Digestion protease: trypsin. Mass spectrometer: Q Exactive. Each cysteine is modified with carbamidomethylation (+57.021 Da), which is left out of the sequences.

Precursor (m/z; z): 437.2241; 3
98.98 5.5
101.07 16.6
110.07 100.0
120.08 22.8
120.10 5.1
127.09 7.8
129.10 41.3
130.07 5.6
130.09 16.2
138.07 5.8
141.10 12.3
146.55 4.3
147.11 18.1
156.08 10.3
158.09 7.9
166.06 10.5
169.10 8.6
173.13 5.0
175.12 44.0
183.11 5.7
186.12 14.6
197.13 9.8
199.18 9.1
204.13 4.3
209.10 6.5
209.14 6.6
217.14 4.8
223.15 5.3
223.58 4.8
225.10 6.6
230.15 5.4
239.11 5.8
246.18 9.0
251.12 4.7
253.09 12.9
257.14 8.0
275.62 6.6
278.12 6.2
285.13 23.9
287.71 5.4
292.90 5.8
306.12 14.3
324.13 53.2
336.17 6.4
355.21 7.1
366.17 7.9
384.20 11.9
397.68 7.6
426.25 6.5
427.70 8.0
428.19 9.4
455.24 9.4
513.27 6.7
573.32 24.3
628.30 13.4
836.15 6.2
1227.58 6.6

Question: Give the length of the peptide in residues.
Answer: Number of residues: 12.

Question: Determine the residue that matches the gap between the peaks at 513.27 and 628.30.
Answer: They sit 115.03 apart, and that matches aspartate (D) (residue mass 115.03).

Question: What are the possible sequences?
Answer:
  FHVAQVDSAHAK [99%]

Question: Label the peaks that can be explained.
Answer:
m/z 101.07: imm. Q
m/z 110.07: imm. H
m/z 120.08: imm. F
m/z 129.10: y1-H2O
m/z 130.09: y1-NH3
m/z 147.11: y1
m/z 257.14: y5 2+
m/z 285.13: b2
m/z 355.21: y3
m/z 384.20: b3
m/z 426.25: y4
m/z 455.24: b4
m/z 513.27: y5
m/z 628.30: y6

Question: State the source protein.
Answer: FlgO domain-containing protein (NITMOv2_1088, A0A0K2G9I6), residues 101 to 112.

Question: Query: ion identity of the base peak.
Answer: m/z 110.07: imm. H, the immonium ion of histidine.

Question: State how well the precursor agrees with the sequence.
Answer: The expected m/z is 437.2264, making the error -5.3 ppm.